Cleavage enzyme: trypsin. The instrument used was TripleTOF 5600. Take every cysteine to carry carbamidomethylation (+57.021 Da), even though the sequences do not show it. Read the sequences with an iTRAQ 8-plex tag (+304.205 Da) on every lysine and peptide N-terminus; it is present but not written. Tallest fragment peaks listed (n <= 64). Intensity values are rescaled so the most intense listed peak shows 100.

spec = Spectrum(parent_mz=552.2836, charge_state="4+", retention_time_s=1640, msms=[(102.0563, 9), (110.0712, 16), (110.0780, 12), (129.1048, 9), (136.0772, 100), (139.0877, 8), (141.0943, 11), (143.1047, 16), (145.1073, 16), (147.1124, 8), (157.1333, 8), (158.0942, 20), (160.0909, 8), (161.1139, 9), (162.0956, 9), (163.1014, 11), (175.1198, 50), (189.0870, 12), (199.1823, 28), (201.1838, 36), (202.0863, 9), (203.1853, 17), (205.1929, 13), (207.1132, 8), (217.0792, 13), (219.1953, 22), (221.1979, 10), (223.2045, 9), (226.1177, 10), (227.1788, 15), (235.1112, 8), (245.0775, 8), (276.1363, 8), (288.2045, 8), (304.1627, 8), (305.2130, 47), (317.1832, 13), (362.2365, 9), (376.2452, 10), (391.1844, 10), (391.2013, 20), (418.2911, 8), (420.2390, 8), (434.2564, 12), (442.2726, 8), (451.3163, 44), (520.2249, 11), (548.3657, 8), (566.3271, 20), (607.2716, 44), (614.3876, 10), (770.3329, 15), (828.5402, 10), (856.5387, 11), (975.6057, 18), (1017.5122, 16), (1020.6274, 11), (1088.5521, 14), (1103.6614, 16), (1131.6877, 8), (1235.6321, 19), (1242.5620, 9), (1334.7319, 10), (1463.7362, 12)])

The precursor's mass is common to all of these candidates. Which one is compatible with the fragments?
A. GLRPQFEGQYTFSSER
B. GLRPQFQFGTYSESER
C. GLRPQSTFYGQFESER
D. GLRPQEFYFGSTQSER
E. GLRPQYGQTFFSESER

It's B: GLRPQFQFGTYSESER.

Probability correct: 0.99
Annotation: 102.0563 = imm. E, 136.0772 = imm. Y, 158.0942 = y1-NH3, 175.1198 = y1, 304.1627 = y2, 305.2130 = cleaved tag, 362.2365 = b1, 391.2013 = y3, 566.3271 = b7++, 607.2716 = y5, 614.3876 = b3-NH3, 770.3329 = y6, 828.5402 = a5, 856.5387 = b5